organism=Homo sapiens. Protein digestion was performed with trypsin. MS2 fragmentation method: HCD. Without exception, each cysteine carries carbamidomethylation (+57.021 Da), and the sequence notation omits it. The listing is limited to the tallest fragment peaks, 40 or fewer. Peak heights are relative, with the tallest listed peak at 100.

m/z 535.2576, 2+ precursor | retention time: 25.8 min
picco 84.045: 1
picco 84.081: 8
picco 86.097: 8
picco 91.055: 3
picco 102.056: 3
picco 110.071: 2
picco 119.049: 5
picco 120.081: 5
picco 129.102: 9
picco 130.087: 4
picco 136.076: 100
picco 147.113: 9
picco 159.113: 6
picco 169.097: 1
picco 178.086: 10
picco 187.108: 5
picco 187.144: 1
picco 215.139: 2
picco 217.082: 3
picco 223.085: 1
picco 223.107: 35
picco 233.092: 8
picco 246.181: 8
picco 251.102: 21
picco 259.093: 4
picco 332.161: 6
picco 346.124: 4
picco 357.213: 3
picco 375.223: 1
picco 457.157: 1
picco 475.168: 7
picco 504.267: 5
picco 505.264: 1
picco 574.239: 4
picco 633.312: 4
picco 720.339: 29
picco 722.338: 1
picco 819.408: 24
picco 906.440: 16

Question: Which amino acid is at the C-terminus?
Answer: That is lysine (K).

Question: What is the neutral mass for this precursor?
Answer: The value is 1068.501 Da, the product of (m/z − 1.00728) and 2.

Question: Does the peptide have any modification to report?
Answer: The answer is no.

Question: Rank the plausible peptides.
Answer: YSVSEEEVK [firm, 99%]

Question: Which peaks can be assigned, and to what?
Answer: 147.113 (y(1)); 246.181 (y(2)); 375.223 (y(3)); 504.267 (y(4)); 633.312 (y(5)); 720.339 (y(6)); 819.408 (y(7)); 906.440 (y(8)); 251.102 (b(2)); 129.102 (y(1)-18); 130.087 (y(1)-17); 357.213 (y(3)-18); 233.092 (b(2)-18); 332.161 (b(3)-18); 223.107 (a(2)); 159.113 (internal SV-28); 169.097 (internal SV-18); 187.108 (internal SV); 217.082 (internal SE); 259.093 (internal EE); 346.124 (internal SEE); 475.168 (internal SEEE); 84.045 (imm E-18); 84.081 (imm K-17); 102.056 (imm E); 136.076 (imm Y)

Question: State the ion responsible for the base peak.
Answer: Assignment for m/z 136.076: imm Y, i.e. the immonium ion of tyrosine.

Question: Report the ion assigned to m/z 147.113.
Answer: m/z: 147.113 | Ion: y(1) | Description: the last residue (K), charge 1+

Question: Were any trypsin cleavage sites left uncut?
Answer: Missed sites: 0.